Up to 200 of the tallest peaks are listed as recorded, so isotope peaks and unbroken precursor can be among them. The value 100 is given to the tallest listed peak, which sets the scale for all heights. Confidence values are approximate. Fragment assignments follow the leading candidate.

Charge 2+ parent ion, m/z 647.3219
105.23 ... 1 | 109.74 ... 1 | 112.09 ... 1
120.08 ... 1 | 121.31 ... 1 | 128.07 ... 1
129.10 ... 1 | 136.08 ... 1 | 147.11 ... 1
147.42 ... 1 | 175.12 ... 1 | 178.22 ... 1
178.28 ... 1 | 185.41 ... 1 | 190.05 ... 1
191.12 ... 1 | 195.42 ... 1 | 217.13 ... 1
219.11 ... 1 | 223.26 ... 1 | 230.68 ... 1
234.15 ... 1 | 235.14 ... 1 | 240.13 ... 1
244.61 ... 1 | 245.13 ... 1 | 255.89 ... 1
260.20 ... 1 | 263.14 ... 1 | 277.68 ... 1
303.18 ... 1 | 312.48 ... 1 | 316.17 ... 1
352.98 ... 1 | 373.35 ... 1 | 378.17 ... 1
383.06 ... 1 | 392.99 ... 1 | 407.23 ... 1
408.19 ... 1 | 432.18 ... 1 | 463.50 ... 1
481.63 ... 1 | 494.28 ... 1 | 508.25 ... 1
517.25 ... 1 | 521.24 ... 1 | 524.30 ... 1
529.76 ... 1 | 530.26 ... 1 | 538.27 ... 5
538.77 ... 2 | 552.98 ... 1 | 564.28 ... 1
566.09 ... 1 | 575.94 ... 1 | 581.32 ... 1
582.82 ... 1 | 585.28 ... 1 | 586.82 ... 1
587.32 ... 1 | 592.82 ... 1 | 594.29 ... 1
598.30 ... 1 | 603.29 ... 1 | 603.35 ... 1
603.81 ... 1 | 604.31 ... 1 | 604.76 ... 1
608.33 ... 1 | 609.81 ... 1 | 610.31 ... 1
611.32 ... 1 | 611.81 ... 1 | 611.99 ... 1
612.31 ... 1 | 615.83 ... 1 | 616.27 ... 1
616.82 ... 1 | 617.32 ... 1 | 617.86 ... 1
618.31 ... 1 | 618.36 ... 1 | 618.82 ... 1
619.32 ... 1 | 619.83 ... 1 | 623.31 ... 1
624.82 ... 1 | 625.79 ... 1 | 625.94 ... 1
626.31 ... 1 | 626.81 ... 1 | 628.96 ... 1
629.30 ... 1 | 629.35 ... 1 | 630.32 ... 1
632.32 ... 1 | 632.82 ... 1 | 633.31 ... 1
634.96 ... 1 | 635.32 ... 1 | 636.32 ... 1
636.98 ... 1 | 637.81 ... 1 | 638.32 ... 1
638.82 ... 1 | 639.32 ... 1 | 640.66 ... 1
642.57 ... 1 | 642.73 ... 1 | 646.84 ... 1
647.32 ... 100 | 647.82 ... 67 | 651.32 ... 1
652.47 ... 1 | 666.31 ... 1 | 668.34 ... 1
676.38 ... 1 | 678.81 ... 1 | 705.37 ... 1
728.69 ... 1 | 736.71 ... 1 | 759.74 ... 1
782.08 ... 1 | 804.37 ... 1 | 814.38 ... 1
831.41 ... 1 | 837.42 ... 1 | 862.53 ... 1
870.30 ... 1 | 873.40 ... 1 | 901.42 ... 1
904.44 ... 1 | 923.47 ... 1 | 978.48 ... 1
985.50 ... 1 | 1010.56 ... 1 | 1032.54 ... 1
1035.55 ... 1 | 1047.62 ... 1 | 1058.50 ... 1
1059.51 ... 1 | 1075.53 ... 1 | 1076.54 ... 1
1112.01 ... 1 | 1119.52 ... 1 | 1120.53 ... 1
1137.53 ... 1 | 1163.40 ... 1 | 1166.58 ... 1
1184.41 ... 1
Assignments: [(175.12, "y1"), (494.28, "y3"), (581.32, "y4"), (668.34, "y5"), (831.41, "y6"), (978.48, "y7"), (1075.53, "y8"), (538.27, "y8++"), (611.81, "y9++"), (219.11, "b2"), (316.17, "b3"), (626.31, "b5"), (1119.52, "b9"), (564.28, "y4-NH3"), (651.32, "y5-NH3"), (814.38, "y6-NH3"), (1058.50, "y8-NH3"), (529.76, "y8-NH3++"), (603.29, "y9-NH3++"), (191.12, "a2"), (598.30, "a5"), (638.32, "p-H2O++"), (647.32, "p++"), (217.13, "int FP-CO"), (245.13, "int FP"), (408.19, "int PFY"), (112.09, "imm. R-NH3"), (120.08, "imm. F"), (136.08, "imm. Y"), (530.26, "y8-NH3++ isotope"), (538.77, "y8++ isotope"), (612.31, "y9++ isotope"), (638.82, "p-H2O++ isotope"), (639.32, "p-H2O++ 2nd isotope"), (647.82, "p++ isotope"), (1059.51, "y8-NH3 isotope"), (1076.54, "y8 isotope"), (1120.53, "b9 isotope")]
Hits:
1. AFPFYSSYRR [99%]
Modifications: none
Elemental formula: C62H84N16O15
Calculated mass: 1292.6302 Da
Share of listed intensity explained: 94%

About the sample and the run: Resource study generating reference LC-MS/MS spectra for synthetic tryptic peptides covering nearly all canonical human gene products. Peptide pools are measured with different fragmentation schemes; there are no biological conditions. These are HCD spectra. Origin: chemical peptide synthesis.